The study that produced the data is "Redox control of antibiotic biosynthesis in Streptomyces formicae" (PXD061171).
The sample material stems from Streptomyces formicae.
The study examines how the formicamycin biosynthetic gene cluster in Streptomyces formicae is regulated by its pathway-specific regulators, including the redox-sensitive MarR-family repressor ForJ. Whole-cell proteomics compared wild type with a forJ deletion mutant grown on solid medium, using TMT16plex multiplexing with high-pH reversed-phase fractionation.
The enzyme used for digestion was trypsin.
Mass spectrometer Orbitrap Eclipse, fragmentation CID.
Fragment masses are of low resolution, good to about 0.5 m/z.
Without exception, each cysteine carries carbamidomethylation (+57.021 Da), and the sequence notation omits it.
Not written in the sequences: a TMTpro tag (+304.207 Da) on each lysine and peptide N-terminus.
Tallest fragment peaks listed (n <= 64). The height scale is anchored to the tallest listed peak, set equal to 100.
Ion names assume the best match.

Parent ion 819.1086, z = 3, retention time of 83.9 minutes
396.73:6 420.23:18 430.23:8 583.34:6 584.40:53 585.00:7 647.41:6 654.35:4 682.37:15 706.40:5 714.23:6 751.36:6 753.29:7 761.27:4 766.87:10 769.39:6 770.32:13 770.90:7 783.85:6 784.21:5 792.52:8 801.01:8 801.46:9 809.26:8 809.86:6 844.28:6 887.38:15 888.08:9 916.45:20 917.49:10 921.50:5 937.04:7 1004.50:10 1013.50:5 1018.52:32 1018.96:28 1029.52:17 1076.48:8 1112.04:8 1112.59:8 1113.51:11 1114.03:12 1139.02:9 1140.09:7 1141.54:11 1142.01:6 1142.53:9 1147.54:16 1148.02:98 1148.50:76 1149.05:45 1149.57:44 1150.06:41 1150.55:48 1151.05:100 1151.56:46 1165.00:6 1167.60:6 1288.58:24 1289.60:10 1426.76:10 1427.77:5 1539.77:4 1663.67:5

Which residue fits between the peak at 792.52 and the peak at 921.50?
The peaks are 128.98 apart, matching glutamate (E) with residue mass 129.04.

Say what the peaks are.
[(792.52, "y4"), (396.73, "y4++"), (921.50, "y5"), (1167.60, "y7"), (584.40, "y7++"), (1426.76, "y10"), (1539.77, "y11"), (770.32, "y11++"), (937.04, "y14++"), (1018.52, "y15++"), (420.23, "b1"), (583.34, "b2"), (682.37, "b3"), (769.39, "b4"), (916.45, "b5"), (1029.52, "b6"), (1288.58, "b9"), (1663.67, "b12"), (1141.54, "b15++"), (647.41, "y3-NH3"), (751.36, "b4-H2O"), (654.35, "a3"), (887.38, "y13++ or b13-H2O++"), (917.49, "b5 iso1"), (1289.60, "b9 iso1"), (1427.77, "y10 iso1")]

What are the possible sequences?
{"DYVSFIGSDFVEQGKR": "confident, 99%"}

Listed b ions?
b1, b2, b3, b4, b5, b6, b9, b12 and b15.

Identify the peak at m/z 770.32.
The ion y11++ gives the peak at m/z 770.32; it corresponds to the last 11 residues (IGSDFVEQGKR), charge 2+.